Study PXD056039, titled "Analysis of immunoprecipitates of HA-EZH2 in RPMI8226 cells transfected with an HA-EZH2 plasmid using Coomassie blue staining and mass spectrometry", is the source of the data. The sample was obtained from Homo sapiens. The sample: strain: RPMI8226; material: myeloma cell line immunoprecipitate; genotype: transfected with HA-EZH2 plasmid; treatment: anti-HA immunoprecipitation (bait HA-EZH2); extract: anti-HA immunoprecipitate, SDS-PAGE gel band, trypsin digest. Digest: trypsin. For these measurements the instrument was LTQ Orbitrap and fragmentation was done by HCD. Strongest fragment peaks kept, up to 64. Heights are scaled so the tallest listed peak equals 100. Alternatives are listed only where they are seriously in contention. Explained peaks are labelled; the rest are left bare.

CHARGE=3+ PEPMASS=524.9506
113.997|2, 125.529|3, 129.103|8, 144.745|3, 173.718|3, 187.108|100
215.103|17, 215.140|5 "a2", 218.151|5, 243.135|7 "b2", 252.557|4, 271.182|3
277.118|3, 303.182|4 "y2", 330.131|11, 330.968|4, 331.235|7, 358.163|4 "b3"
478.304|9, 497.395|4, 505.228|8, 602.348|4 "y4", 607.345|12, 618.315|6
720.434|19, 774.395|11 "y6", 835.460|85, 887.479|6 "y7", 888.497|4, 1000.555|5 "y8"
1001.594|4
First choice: LEDSKLLGDLWQR (90%)
Modified residues: none | Molecular formula: C70H113N19O22 | Monoisotopic mass: 1571.8308 Da | Bonds covered: 7 of 12 | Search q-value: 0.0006 | From protein: Activating signal cointegrator 1 complex subunit 2 (ASCC2, Q9H1I8) | Location: 299-311 | Taxon: Homo sapiens | Observed mass: 1571.830 Da | Residues whose order the peaks leave open: L1-E2, S4-K5, G8-D9, L10-W11, Q12-R13
Likely co-fragmented peptide: DVDLEFLAK/2 at m/z 525.28, with b2 215.103, y2 218.151, b3 330.131, y3 331.235, y4 478.304, y5 607.345, y6 720.434, y7 835.460